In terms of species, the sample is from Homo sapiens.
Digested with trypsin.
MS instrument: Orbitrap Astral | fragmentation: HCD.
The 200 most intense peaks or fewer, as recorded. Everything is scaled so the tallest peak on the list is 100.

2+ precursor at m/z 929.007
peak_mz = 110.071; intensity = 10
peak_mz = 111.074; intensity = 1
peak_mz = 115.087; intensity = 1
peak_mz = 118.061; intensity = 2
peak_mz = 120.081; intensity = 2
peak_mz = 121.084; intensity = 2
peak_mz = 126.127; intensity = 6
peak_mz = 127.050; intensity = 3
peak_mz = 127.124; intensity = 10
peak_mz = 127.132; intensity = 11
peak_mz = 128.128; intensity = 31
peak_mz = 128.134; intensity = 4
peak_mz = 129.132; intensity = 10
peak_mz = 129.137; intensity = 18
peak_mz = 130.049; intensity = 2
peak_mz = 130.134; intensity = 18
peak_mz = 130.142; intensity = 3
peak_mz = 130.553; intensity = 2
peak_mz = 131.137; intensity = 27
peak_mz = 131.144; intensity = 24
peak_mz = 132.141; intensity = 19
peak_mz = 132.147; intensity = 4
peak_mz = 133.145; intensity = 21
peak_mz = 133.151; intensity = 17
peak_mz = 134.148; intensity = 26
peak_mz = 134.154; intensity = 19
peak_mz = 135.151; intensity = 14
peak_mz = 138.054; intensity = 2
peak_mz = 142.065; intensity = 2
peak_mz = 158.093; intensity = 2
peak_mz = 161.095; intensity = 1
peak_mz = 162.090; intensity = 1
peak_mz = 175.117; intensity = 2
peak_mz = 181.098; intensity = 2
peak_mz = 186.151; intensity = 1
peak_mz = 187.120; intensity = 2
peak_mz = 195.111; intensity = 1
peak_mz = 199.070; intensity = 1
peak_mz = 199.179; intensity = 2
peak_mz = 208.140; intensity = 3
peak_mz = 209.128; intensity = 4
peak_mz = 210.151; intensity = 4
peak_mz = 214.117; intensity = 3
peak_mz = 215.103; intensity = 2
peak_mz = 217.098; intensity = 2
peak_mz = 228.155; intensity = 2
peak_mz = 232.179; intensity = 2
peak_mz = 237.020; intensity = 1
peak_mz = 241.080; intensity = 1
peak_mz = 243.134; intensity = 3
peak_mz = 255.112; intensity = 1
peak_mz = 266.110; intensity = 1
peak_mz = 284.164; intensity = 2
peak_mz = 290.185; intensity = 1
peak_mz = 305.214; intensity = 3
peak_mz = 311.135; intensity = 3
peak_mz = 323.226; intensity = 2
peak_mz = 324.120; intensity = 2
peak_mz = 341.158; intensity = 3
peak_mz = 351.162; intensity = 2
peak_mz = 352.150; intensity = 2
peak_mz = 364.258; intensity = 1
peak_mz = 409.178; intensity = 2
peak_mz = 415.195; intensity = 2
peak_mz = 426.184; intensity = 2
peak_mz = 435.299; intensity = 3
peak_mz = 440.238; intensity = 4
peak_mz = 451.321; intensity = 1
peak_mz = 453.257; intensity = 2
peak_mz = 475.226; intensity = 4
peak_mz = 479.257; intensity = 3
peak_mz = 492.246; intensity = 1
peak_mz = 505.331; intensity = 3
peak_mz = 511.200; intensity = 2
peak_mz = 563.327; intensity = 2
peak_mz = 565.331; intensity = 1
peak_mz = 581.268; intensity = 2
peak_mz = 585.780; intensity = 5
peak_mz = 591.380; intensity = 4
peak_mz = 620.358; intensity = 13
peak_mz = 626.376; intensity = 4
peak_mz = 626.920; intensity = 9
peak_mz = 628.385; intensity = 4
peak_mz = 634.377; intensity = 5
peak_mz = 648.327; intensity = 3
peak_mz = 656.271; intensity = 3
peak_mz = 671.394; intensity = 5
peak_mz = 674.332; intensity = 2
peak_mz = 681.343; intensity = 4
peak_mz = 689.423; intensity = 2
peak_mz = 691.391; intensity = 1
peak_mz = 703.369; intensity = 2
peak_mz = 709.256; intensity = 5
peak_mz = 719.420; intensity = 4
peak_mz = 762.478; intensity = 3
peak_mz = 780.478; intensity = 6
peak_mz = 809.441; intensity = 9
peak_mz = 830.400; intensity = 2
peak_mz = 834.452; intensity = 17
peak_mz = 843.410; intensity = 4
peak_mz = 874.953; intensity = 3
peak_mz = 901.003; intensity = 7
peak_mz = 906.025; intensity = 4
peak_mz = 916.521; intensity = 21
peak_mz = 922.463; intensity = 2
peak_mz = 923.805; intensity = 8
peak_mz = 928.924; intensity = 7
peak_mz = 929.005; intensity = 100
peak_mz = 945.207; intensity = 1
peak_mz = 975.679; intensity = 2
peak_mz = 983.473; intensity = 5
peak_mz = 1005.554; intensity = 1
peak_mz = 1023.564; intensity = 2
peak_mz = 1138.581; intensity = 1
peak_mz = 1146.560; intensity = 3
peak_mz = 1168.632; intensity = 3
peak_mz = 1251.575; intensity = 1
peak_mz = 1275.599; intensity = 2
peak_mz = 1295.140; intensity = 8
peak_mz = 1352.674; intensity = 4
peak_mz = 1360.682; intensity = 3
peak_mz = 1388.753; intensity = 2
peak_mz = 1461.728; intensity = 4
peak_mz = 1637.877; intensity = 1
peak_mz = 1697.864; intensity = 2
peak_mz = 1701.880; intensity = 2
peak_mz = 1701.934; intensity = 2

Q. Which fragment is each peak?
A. 451.321 y1 | 780.478 y4 | 1023.564 y6 | 1138.581 y7 | 1352.674 y9 | 505.331 b2 | 620.358 b3 | 719.420 b4 | 834.452 b5 | 762.478 y4-H2O | 1005.554 y6-H2O | 1146.560 b8-H2O | 1275.599 b9-H2O | 929.005 parent++ | 305.214 whole tag | 126.127 reporter | 127.124 reporter | 127.132 reporter | 128.128 reporter | 128.134 reporter | 129.132 reporter | 129.137 reporter | 130.134 reporter | 130.142 reporter | 131.137 reporter | 131.144 reporter | 132.141 reporter | 132.147 reporter | 133.145 reporter | 133.151 reporter | 134.148 reporter | 134.154 reporter | 135.151 reporter

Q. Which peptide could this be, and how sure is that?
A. [+304.2071]-SLDVN[+0.9840]QDSELK[+304.2071] (99%)

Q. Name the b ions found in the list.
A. b2, b3, b4 and b5.

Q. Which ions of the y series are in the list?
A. y1, y4, y6, y7 and y9.